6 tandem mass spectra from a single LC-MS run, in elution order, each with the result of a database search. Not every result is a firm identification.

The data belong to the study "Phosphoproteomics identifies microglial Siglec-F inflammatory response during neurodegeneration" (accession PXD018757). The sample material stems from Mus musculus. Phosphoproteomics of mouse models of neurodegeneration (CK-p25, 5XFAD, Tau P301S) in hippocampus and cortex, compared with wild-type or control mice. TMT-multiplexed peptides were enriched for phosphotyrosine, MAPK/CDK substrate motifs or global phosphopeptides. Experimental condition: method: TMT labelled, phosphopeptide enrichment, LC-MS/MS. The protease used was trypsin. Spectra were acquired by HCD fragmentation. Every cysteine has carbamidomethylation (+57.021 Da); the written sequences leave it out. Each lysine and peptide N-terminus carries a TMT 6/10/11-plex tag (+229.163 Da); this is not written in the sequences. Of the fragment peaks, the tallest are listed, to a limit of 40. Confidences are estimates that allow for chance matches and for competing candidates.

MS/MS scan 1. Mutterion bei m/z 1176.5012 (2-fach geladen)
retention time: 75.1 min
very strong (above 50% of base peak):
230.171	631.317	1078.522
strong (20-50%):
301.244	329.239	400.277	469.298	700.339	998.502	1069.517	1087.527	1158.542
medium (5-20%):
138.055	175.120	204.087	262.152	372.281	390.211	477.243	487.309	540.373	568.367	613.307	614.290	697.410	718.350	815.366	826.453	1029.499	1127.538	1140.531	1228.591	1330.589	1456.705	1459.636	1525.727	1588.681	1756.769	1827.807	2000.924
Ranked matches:
#1 VAS[Phospho]VEEGDETLDS[Phospho]PGSQSR - confident, 99%
Molecular formula: C86[13C]4H149N24[15N]O44P2
Protein match: 1-phosphatidylinositol 4,5-bisphosphate phosphodiesterase eta-2 (Plch2, A2AP18)
Peak annotations:
175.120: y1
230.171: cleaved tag
262.152: y2
301.244: a1
329.239: b1
372.281: a2
390.211: y3
400.277: b2
469.298: b3-H3PO4
477.243: y4
568.367: b4-H3PO4
613.307: y6-H2O
614.290: y6-NH3
631.317: y6
697.410: b5-H3PO4
700.339: y7-H3PO4
815.366: y8-H3PO4
826.453: b6-H3PO4
998.502: b8-H3PO4
1029.499: y10-H3PO4
1127.538: b9-H3PO4
1158.542: y11-H3PO4
1228.591: b10-H3PO4
1330.589: y13-H3PO4
1456.705: b12-H3PO4
1459.636: y14-H3PO4
1588.681: y15-H3PO4

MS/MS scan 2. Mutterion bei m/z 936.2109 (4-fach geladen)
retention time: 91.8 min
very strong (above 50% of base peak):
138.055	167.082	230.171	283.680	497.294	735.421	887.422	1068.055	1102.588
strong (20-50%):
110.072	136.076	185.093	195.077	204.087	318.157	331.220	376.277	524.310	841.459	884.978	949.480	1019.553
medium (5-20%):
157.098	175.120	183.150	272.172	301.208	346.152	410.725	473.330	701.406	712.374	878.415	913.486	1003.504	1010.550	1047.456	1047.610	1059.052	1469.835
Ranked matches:
#1 TPS[Phospho]PPEEPSPLPSPTAS[Phospho]PNHTLAPASPAPVRPR - unlikely, 30%
#2 TPS[Phospho]PPEEPS[Phospho]PLPSPTASPNHTLAPASPAPVRPR - unlikely, 30%
#3 TPS[Phospho]PPEEPSPLPS[Phospho]PTASPNHTLAPASPAPVRPR - unlikely, 25%
#4 TPS[Phospho]PPEEPSPLPSPT[Phospho]ASPNHTLAPASPAPVRPR - unlikely, 5%
The peaks do not settle the modification site.
Peak annotations (top candidate):
110.072: imm(H)
175.120: y1
230.171: cleaved tag
272.172: y2
331.220: b1
497.294: b3-H3PO4
524.310: y10++
735.421: y14++
949.480: b7-H3PO4
1047.456: b7
1047.610: y10
1059.052: y20++
1469.835: y14

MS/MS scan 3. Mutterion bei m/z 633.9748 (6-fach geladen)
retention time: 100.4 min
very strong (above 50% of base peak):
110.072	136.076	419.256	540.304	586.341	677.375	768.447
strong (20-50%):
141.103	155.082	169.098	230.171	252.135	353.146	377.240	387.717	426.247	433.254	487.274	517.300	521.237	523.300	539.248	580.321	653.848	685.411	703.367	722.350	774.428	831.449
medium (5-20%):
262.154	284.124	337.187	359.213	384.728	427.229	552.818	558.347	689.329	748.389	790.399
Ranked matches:
#1 EQVVT[Phospho]PPAASDIPADS[Phospho]PAPAPPGPTGSAGPPGPPGPR - likely, 75%
#2 EQVVT[Phospho]PPAASDIPADSPAPAPPGPTGS[Phospho]AGPPGPPGPR - unlikely, 10%
#3 anything else - unlikely, 15%
The peaks do not settle the modification site.
Protein match: SH3-containing GRB2-like protein 3-interacting protein 1 (Sgip1, Q8VD37)
Peak annotations (top candidate):
230.171: cleaved tag
252.135: int(PPG)
262.154: y5++
284.124: int(PAD)
337.187: int(PPAA)
359.213: b1
387.717: y8++
426.247: y4
487.274: b2
523.300: y5
539.248: int(PPAASD)
558.347: a3
580.321: y6
586.341: b3
677.375: y7
685.411: b4
748.389: y17++
768.447: b5-H3PO4
774.428: y8
831.449: y9

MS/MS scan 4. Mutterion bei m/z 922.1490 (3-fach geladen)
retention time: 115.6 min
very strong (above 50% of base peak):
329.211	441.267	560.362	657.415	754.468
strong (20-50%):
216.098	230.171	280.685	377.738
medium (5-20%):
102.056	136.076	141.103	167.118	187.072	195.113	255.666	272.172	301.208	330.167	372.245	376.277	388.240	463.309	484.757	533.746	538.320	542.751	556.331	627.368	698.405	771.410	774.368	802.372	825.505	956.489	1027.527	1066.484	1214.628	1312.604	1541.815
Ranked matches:
#1 AAS[Phospho]PPSYTLDLGESQLAPPPSK - probable, 90%
#2 AASPPS[Phospho]YTLDLGESQLAPPPSK - unlikely, 5%
The peaks do not settle the modification site.
Molecular formula: C115[13C]8H197N26[15N]2O41P
Protein match: Striatin-interacting proteins 2 (Strip2, Q8C9H6)
Peak annotations (top candidate):
102.056: imm(E)
136.076: imm(Y)
167.118: int(PP-CO)
187.072: int(GE)
195.113: int(PP)
216.098: int(SQ)
230.171: cleaved tag
272.172: y3-NH3++
280.685: y3++
301.208: b1
329.211: y4++
330.167: int(TLD)
372.245: b2
376.277: y1
377.738: y5++
441.267: b3-H3PO4
463.309: y2
538.320: b4-H3PO4
560.362: y3
657.415: y4
754.468: y5
802.372: b6-H2O
825.505: y6
1066.484: b8-H2O
1214.628: b10-H3PO4
1312.604: b10

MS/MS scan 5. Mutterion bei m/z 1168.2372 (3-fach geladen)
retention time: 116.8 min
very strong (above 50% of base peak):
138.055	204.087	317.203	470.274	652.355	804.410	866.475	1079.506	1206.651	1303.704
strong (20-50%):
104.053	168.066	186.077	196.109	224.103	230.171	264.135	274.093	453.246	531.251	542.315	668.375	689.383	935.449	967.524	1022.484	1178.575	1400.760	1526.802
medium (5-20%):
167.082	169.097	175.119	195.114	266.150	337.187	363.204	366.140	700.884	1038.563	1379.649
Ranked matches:
#1 SPGAFDMSGVGGSLAESVGS[Phospho]PPPAATPTPTPPTR - probable, 95%
Molecular formula: C146[13C]4H238N38[15N]O53PS
Protein match: Epsin-1 (Epn1, Q80VP1)
Peak annotations:
104.053: imm(M)
169.097: int(PA)
175.119: y1
195.114: int(PP)
230.171: cleaved tag
266.150: int(PPA)
317.203: b1
337.187: int(PPAA)
363.204: int(PPPA)
453.246: y4-NH3
470.274: y4
542.315: b4
652.355: y13++
668.375: y6
689.383: b5
700.884: y14++
804.410: b6
866.475: y8
935.449: b7
967.524: y9
1022.484: b8
1038.563: y10
1079.506: b9
1178.575: b10
1206.651: y12
1303.704: y13
1379.649: b13
1400.760: y14
1526.802: y16-H3PO4

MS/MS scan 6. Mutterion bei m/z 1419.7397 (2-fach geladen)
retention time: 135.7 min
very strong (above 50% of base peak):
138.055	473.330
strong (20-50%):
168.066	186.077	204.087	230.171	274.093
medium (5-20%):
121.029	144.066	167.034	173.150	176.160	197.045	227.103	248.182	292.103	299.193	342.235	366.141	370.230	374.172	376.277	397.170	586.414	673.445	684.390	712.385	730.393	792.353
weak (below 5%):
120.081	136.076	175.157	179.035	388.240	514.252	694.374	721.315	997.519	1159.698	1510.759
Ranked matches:
#1 S[Phospho]APSSAPSTPLSTDAPEFLSIPK - probable, 90%
Molecular formula: C118[13C]8H203N26[15N]2O43P
Protein match: Cytoplasmic phosphatidylinositol transfer protein 1 (Pitpnc1, Q8K4R4)
Peak annotations:
120.081: imm(F)
230.171: cleaved tag
370.230: b2-H3PO4
374.172: int(PEF)
376.277: y1
397.170: b1
473.330: y2
514.252: int(PLSTD)
586.414: y3
673.445: y4
712.385: b6-H3PO4
721.315: b5-H2O
792.353: b6-H2O
997.519: b9-H3PO4
1159.698: y8
1510.759: b14-H3PO4